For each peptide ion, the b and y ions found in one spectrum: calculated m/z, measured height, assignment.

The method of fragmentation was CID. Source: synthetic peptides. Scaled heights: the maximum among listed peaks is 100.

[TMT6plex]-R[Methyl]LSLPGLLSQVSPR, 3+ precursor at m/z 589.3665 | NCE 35
[490.826,100%] = b7++;
[673.363,100%] = y6+;
[547.368,88%] = b8++;
[654.914,46%] = b10++;
[786.447,44%] = y7+;
[458.272,37%] = y4+;
[434.284,31%] = b6++;
[713.487,25%] = b4+;
[527.306,24%] = y10++;
[704.448,24%] = b11++;
[980.645,23%] = b7+;
[359.204,22%] = y3+;
[867.561,17%] = b6+;
[747.964,16%] = b12++;
[583.848,14%] = y11++;
[956.552,12%] = y9+;
[1053.605,10%] = y10+;
[300.705,9%] = b3++;
[357.247,9%] = b4++;
[405.774,9%] = b5++;
[272.172,8%] = y2+;
[600.403,7%] = b3+;
[796.490,7%] = b13++;
[1093.729,7%] = b8+;
[683.906,6%] = y13++;
[450.269,5%] = y8++;
[899.531,5%] = y8+;
[400.287,4%] = b1+;
[513.371,4%] = b2+;
[175.119,3%] = y1+;
[257.189,3%] = b2++;
[229.640,2%] = y4++;
[293.669,2%] = y5++;
[337.185,2%] = y6++;
[393.727,2%] = y7++;
[627.364,2%] = y12++;
[810.540,2%] = b5+;
[1180.761,2%] = b9+;
[1166.689,1%] = y11+

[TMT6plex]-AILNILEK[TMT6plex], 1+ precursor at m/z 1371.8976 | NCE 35
[996.629,100%] = b7+;
[641.418,83%] = b4+;
[754.502,64%] = b5+;
[867.586,64%] = b6+;
[1071.698,38%] = y7+;
[958.613,36%] = y6+;
[845.529,34%] = y5+;
[618.402,31%] = y3+;
[527.375,19%] = b3+;
[505.318,16%] = y2+;
[731.486,14%] = y4+;
[414.291,10%] = b2+

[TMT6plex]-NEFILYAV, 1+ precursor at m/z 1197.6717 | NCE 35
[1009.556,100%] = b6+;
[846.492,82%] = b5+;
[1080.593,82%] = b7+;
[733.408,52%] = b4+;
[620.324,30%] = b3+;
[473.256,11%] = b2+;
[344.213,1%] = b1+

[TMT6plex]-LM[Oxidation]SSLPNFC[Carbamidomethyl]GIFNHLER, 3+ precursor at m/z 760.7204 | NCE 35
[777.438,100%] = b5+;
[815.416,70%] = y6+;
[985.521,54%] = y8+;
[668.347,35%] = y5+;
[988.534,31%] = b7+;
[646.814,30%] = y10++;
[752.362,30%] = y12++;
[1145.552,27%] = y9+;
[664.354,24%] = b4+;
[1053.521,22%] = b16++;
[554.305,18%] = y4+;
[932.458,15%] = b14++;
[573.280,14%] = y9++;
[1135.602,14%] = b8+;
[417.246,11%] = y3+;
[493.264,11%] = y8++;
[408.212,9%] = y6++;
[928.500,9%] = y7+;
[343.254,8%] = b1+;
[490.290,6%] = b2+;
[703.835,6%] = y11++;
[969.453,6%] = y16++;
[1292.620,6%] = y10+;
[304.162,5%] = y2+;
[577.322,5%] = b3+;
[1352.654,5%] = b10+;
[464.754,4%] = y7++;
[1503.716,4%] = y12+;
[277.656,2%] = y4++;
[334.677,2%] = y5++;
[808.904,2%] = y13++;
[1295.633,2%] = b9+;
[1406.663,2%] = y11+;
[895.936,1%] = y15++;
[1465.738,1%] = b11+

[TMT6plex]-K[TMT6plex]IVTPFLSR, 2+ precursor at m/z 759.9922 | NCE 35
[619.356,100%] = y5+;
[572.878,91%] = b6++;
[587.428,84%] = b1+;
[932.556,78%] = y8+;
[900.628,71%] = b4+;
[629.420,67%] = b7++;
[672.936,58%] = b8++;
[1344.865,51%] = b8+;
[700.512,50%] = b2+;
[799.581,50%] = b3+;
[720.404,40%] = y6+;
[819.472,37%] = y7+;
[450.818,27%] = b4++;
[1257.833,22%] = b7+;
[1144.749,19%] = b6+;
[375.235,6%] = y3+;
[262.151,4%] = y2+;
[499.344,4%] = b5++;
[522.303,2%] = y4+;
[997.681,1%] = b5+

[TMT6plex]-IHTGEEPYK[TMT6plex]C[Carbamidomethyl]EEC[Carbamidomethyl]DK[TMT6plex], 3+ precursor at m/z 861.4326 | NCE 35
[843.915,100%] = y9++;
[1120.522,98%] = y14++;
[1104.011,57%] = b14++;
[1051.992,48%] = y13++;
[376.276,45%] = y1+;
[896.468,27%] = b6+;
[1001.469,27%] = y12++;
[343.254,20%] = b1+;
[767.425,18%] = b5+;
[908.437,18%] = y10++;
[780.376,16%] = y4+;
[901.961,16%] = b11++;
[966.482,16%] = b12++;
[713.857,14%] = y7++;
[757.424,14%] = b9++;
[480.313,11%] = b2+;
[651.333,11%] = y3+;
[1069.449,11%] = y6+;
[837.440,9%] = b10++;
[909.419,9%] = y5+;
[581.361,7%] = b3+;
[795.389,7%] = y8++;
[491.303,5%] = y2+;
[638.382,5%] = b4+;
[1156.584,5%] = b8+;
[1686.823,5%] = y9+;
[972.958,2%] = y11++;
[1046.498,2%] = b13++

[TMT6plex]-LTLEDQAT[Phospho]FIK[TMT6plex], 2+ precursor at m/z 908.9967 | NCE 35
[376.276,100%] = y1+;
[801.456,90%] = b5+;
[888.479,84%] = y5+;
[636.428,63%] = y3+;
[737.873,34%] = y10++;
[1000.551,32%] = b7+;
[1441.718,31%] = b10+;
[489.360,30%] = y2+;
[686.429,25%] = b4+;
[343.254,21%] = b1+;
[817.442,17%] = y4+;
[687.349,16%] = y9++;
[929.514,16%] = b6+;
[1131.565,16%] = y7+;
[557.386,13%] = b3+;
[1016.538,13%] = y6+;
[1474.739,9%] = y10+;
[444.302,8%] = b2+;
[1328.634,7%] = b9+;
[1373.692,5%] = y9+;
[1260.607,4%] = y8+;
[444.743,3%] = y5++;
[1181.565,3%] = b8+;
[566.286,2%] = y7++

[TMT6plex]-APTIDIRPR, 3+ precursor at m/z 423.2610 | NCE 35
[271.182,100%] = y4++;
[727.419,32%] = b5+;
[272.172,25%] = y2+;
[499.308,2%] = b3+;
[175.119,1%] = y1+;
[301.207,1%] = b1+;
[385.238,1%] = y6++;
[484.288,1%] = y8++

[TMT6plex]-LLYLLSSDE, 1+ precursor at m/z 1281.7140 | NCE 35
[732.486,100%] = b4+;
[845.570,92%] = b5+;
[1134.661,87%] = b8+;
[619.402,71%] = b3+;
[932.602,44%] = b6+;
[456.338,28%] = b2+;
[1019.634,7%] = b7+;
[939.467,2%] = y8+